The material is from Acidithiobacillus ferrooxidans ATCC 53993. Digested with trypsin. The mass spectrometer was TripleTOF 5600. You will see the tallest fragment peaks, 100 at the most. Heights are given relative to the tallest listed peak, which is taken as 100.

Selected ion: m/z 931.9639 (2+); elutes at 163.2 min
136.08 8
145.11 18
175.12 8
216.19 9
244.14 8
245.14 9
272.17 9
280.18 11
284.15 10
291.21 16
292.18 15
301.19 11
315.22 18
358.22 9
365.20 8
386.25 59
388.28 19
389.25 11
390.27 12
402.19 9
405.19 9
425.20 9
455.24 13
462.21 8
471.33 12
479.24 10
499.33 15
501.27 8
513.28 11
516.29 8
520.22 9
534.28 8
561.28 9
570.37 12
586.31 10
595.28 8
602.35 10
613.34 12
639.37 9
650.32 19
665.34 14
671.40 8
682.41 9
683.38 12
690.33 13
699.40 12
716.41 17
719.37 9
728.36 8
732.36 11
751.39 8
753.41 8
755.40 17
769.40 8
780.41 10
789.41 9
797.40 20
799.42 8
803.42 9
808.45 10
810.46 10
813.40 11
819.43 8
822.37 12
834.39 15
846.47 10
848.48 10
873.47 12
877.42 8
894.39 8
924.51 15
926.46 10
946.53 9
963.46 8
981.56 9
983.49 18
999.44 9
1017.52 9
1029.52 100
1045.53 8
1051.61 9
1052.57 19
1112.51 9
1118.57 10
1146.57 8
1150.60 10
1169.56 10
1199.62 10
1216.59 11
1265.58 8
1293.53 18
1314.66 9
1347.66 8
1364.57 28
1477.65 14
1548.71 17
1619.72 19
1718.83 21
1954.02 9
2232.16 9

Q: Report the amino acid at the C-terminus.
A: Arginine, symbol R.

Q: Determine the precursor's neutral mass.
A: 1861.913 Da. Working: subtract the proton mass 1.00728 from the m/z, then multiply by 2.

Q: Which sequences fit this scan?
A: [iTRAQ4plex]-VAALAC[Methylthio]DPSEWLLER (confident, 99%)

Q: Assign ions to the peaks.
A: 716.41 [y5]; 1029.52 [y8]; 1364.57 [y11]; 1548.71 [y13]; 386.25 [b3]; 499.33 [b4]; 570.37 [b5]; 719.37 [b6]; 834.39 [b7]; 699.40 [y5-NH3]